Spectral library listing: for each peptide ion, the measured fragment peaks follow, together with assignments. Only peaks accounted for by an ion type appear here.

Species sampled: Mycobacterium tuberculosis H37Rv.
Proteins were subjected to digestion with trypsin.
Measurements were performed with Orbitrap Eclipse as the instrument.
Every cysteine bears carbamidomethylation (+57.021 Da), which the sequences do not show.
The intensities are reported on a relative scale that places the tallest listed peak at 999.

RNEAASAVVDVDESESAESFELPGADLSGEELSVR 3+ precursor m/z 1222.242
120.080 (135) (imm(F))
175.119 (181) (y1)
245.076 (69) (DE internal)
277.118 (70) (FE internal)
314.172 (76) (VVD internal)
341.146 (239) (PGAD internal)
400.200 (95) (b3)
454.230 (100) (PGADL internal)
474.306 (138) (y4)
514.275 (64) (a5)
542.269 (100) (b5)
603.348 (124) (y5)
629.298 (75) (b6)
665.336 (102) (y13^2)
672.341 (77) (a7)
700.339 (187) (b7)
771.410 (251) (y7-H2O)
789.413 (133) (y7)
799.407 (349) (b8)
870.479 (139) (a9)
876.445 (247) (y8)
898.474 (318) (b9)
989.524 (444) (y9)
1013.501 (588) (b10)
1104.551 (153) (y10)
1112.568 (153) (b11)
1175.583 (70) (y11)
1227.601 (202) (b12)
1232.611 (172) (y12)
1312.656 (83) (y13-NH3)
1329.663 (999) (y13)
1356.641 (98) (b13)
1442.750 (89) (y14)
1443.749 (98) (y14+i)
Estimated confidence: 0.99

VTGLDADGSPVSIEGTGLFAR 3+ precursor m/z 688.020
120.081 (193) (imm(F))
173.129 (667) (a2)
175.119 (572) (y1)
183.112 (244) (b2-H2O)
201.123 (268) (b2)
393.229 (272) (y3)
506.302 (196) (y4)
563.329 (381) (y5)
575.317 (321) (y11^2)
664.381 (190) (y6)
721.398 (976) (y7)
798.361 (258) (b9-H2O)
816.369 (299) (b9)
832.442 (399) (y8-H2O)
850.445 (999) (y8)
963.521 (251) (y9)
1032.552 (197) (y10-H2O)
1050.551 (446) (y10)
Estimated confidence: 0.99

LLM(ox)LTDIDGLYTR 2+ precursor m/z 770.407
175.119 (312) (y1)
199.180 (477) (a2)
227.175 (313) (b2)
374.211 (434) (b3)
609.337 (793) (y5)
724.366 (510) (y6)
837.452 (549) (y7)
952.475 (760) (y8)
1053.529 (999) (y9)
1166.608 (829) (y10)
Estimated confidence: 0.99